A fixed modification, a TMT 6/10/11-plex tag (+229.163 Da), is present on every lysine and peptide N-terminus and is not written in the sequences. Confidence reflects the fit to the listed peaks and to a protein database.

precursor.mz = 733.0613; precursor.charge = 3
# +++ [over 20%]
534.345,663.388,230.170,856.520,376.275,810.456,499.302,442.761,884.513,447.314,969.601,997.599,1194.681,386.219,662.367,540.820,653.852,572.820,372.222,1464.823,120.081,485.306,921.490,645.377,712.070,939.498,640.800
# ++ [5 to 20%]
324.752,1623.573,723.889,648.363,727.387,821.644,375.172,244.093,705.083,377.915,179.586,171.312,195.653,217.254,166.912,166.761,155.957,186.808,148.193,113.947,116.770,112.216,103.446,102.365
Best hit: RGEAQLLM[Oxidation]NEFESAK (prob. 99%)
Calculated mass: 2196.1614 Da
Share of listed intensity explained: 68%
Cleavages seen: 10 of 14
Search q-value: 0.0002
Protein match: peptidylprolyl isomerase (FKBP5, A0A8C0NCY0)
Protein positions: 357-371
Species: Canis lupus
Measured neutral mass: 2196.162 Da
Peak labels: 534.345 [y3] | 663.388 [y4] | 230.170 [cleaved tag] | 856.520 [a6] | 376.275 [y1] | 810.456 [y5] | 499.302 [b7^2] | 442.761 [b6^2] | 884.513 [b6] | 447.314 [y2] | 969.601 [a7] | 997.599 [b7] | 1194.681 [b9-CH4SO] | 386.219 [b5^2] | 572.820 [b8^2] | 120.081 [imm(F)] | 921.490 [y6-H2O] | 645.377 [y4-H2O] | 939.498 [y6] | 727.387 [p-NH3^3] | 375.172 [internal LM[Oxidation]N] | 244.093 [internal NE]

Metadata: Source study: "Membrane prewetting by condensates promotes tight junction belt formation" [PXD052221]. The sample was taken from Canis lupus familiaris. Sample details: strain: MDCK-II. Digestion protease: trypsin. Tandem mass spectra were obtained on Orbitrap Fusion Lumos.